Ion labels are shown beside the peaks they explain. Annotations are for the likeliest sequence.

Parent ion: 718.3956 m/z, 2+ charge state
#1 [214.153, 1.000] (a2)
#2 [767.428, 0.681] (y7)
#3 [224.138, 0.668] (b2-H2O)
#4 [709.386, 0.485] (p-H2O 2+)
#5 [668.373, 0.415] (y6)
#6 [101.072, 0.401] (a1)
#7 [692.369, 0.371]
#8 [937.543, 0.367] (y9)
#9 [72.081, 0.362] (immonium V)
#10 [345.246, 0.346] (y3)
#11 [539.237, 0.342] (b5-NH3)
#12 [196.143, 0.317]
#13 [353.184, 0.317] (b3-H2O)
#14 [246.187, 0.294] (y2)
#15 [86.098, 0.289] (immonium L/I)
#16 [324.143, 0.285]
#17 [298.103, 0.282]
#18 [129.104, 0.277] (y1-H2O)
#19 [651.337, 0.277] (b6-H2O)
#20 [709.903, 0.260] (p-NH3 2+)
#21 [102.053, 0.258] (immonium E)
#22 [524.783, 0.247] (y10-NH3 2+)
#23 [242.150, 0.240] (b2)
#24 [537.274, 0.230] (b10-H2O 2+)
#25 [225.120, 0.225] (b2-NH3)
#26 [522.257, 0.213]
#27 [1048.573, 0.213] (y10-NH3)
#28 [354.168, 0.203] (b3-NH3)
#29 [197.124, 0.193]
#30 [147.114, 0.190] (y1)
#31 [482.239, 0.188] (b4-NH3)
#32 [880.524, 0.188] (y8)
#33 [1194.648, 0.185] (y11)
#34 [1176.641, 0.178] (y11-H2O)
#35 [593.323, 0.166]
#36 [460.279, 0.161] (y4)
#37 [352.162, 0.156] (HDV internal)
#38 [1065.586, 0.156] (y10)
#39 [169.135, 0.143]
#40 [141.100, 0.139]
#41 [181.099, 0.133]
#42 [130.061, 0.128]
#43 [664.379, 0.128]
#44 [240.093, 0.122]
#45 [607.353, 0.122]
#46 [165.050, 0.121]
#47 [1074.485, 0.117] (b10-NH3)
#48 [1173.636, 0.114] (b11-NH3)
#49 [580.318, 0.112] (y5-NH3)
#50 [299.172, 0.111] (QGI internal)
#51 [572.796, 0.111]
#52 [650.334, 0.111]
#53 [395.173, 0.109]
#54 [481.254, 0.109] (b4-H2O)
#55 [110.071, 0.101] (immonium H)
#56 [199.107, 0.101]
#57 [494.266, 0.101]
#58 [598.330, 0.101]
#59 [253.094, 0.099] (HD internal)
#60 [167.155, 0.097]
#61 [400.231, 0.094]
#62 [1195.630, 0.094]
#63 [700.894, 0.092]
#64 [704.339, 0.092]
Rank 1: QLEQGIVAHDVVK
Confidence in the match: near certain
Modified residues: none
Calculated mass: 1434.7831 Da
Explained intensity: 73%
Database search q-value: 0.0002
Protein's organism: Apis mellifera
Neutral mass: 1434.777 Da
Peptide ends: one end was not made by the enzyme
Stretches of unproven order: Q1-L2, A8-H9

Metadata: Sample organism: Apis mellifera. Recorded for this sample: material: sperm; time: adult male, 2-3 weeks after emergence; method: MudPIT, strong cation exchange then C18, Agilent QTOF. The sample was digested using trypsin.